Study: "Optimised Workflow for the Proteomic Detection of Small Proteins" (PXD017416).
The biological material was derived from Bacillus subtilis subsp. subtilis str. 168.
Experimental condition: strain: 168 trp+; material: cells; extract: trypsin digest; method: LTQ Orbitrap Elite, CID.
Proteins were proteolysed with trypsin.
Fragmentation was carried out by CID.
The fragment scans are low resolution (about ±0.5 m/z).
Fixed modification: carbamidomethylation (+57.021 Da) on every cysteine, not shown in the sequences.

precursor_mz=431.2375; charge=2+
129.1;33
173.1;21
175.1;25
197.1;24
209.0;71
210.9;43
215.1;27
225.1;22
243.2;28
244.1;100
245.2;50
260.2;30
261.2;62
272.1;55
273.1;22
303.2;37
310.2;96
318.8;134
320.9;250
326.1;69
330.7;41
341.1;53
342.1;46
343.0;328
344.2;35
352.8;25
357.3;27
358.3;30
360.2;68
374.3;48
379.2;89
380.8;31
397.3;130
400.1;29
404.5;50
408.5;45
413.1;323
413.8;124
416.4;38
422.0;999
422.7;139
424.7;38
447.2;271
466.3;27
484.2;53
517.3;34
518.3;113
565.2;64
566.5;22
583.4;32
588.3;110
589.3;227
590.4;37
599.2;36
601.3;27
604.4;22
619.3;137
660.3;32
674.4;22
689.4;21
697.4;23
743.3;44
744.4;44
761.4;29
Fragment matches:
129.1,y1-H2O+
215.1,a2+
225.1,b2-H2O+
244.1,y2-NH3+
261.2,y2+
310.2,y6++
326.1,b3-H2O+
360.2,y3+
397.3,b4-H2O+
422.0,prec-H2O++
447.2,y4+
484.2,b5-H2O+
518.3,y5+
583.4,b6-H2O+
619.3,y6+
697.4,b7-H2O+
Proposed peptides:
1. EITASVNK: confident, 99%
Mods: none
Molecular formula: C36H64N10O14
Error: +0.1 ppm
Intensity explained: 42%
Cleavages seen: 5 of 7
Taxon: Bacillus subtilis
Observed mass: 860.460 Da
Order taken from the database: E1-I2, N7-K8